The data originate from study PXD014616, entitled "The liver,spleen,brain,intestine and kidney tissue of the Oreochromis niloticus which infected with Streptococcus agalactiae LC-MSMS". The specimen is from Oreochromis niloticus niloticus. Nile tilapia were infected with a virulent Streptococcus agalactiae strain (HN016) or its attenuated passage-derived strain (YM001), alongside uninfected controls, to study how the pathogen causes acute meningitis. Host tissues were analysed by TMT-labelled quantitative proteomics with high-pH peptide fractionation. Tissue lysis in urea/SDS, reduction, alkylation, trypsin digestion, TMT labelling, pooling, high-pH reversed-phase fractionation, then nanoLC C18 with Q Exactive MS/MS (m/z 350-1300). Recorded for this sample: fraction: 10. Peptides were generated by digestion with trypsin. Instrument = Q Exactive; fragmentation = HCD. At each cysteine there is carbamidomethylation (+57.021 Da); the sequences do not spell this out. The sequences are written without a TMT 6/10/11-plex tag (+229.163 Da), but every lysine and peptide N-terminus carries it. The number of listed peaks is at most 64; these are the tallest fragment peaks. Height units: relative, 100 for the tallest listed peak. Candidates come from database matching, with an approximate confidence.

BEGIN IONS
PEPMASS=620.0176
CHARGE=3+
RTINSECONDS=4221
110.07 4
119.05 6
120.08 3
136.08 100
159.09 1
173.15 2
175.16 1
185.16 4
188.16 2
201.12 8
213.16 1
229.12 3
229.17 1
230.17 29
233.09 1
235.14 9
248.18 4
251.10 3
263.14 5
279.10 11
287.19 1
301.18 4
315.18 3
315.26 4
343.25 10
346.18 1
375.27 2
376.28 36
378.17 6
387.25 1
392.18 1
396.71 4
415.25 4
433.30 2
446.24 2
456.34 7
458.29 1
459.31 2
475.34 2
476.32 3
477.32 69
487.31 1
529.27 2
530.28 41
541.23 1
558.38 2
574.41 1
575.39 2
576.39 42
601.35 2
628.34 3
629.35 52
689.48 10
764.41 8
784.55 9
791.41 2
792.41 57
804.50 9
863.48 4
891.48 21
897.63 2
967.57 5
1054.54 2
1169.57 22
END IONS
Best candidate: GQDVYVYDIVTK (0.99)
Modifications: only the fixed ones | Bond coverage: 11 of 11 | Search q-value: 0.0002 | From protein: Hemopexin (hpxb, I3K1M4) | Taxon: Oreochromis niloticus
Explained peaks: 136.08 = imm(Y) | 185.16 = int. IV-CO | 201.12 = int. VT | 213.16 = int. IV | 229.12 = int. DI | 230.17 = intact tag | 235.14 = int. VY-CO | 251.10 = int. YD-CO | 263.14 = int. VY | 279.10 = int. YD | 287.19 = b1+ | 376.28 = y1+ | 378.17 = int. DVY | 387.25 = a2+ | 392.18 = int. YDI | 415.25 = b2+ | 459.31 = y2-H2O+ | 477.32 = y2+ | 530.28 = b3+ | 541.23 = int. YVYD | 558.38 = y3-H2O+ | 576.39 = y3+ | 601.35 = a4+ | 629.35 = b4+ | 689.48 = y4+ | 764.41 = a5+ | 792.41 = b5+ | 804.50 = y5+ | 863.48 = a6+ | 891.48 = b6+ | 967.57 = y6+ | 1054.54 = b7+ | 1169.57 = b8+